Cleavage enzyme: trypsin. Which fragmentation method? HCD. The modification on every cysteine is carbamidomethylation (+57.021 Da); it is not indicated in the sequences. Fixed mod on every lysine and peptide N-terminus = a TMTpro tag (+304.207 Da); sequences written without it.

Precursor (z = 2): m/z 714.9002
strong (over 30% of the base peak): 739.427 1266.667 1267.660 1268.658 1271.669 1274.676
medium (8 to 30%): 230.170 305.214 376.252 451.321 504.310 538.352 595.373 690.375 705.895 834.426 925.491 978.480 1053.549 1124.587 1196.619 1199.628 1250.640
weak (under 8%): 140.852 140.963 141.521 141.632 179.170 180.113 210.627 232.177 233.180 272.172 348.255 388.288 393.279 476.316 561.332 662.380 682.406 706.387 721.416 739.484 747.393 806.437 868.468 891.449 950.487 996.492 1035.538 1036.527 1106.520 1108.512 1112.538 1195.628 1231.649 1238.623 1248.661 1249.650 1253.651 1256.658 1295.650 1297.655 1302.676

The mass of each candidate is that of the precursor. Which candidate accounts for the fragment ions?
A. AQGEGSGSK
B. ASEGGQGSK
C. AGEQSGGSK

Select A (AQGEGSGSK).

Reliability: 99%
Interpreted peaks: 451.321 is y1, 538.352 is y2, 595.373 is y3, 682.406 is y4, 739.427 is y5, 868.468 is y6, 925.491 is y7, 1053.549 is y8, 376.252 is b1, 504.310 is b2, 561.332 is b3, 690.375 is b4, 747.393 is b5, 834.426 is b6, 891.449 is b7, 978.480 is b8, 721.416 is y5-H2O, 1035.538 is y8-H2O, 1036.527 is y8-NH3, 348.255 is a1, 476.316 is a2, 662.380 is a4, 806.437 is a6, 950.487 is a8, 705.895 is precursor-H2O^2, 706.387 is precursor-NH3^2, 305.214 is cleaved tag